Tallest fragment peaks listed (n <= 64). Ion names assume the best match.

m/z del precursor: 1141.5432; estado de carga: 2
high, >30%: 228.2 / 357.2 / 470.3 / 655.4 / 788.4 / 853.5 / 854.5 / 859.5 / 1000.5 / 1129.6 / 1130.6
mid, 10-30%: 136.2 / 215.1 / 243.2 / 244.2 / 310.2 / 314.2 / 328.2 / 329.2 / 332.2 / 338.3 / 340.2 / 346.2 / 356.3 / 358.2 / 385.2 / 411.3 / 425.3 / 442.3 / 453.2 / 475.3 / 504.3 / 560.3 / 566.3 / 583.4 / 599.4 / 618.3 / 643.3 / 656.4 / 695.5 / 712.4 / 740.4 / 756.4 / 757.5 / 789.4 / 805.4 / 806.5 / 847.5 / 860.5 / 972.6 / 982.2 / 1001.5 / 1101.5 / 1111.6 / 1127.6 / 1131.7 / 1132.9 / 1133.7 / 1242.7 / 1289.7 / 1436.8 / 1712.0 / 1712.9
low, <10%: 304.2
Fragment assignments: 215.1 (b2-H2O+) | 304.2 (y2+ or a3+) | 314.2 (b3-H2O+) | 332.2 (b3+) | 504.3 (y4+) | 560.3 (b5+) | 618.3 (y5+) | 757.5 (b7-H2O+) | 788.4 (y7+) | 789.4 (y7+ 13C) | 859.5 (y8+) | 860.5 (y8+ 13C) | 972.6 (y9+) | 1101.5 (y10+) | 1289.7 (y12+) | 1436.8 (y13+)
Suggested sequence: MTVLDNTAFGMELAGINAEER (0.99)
Modified residues: none
Elemental formula: C96H156N26O34S2
Calculated mass: 2281.0719 Da
Share of listed intensity explained: 21%
Backbone bonds with an ion: 10 of 20
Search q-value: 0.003

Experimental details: Peptides were generated by digestion with trypsin. Spectra from Orbitrap Fusion, fragmentation method HCD. Low-resolution MS/MS; allow 0.5 m/z on fragment masses.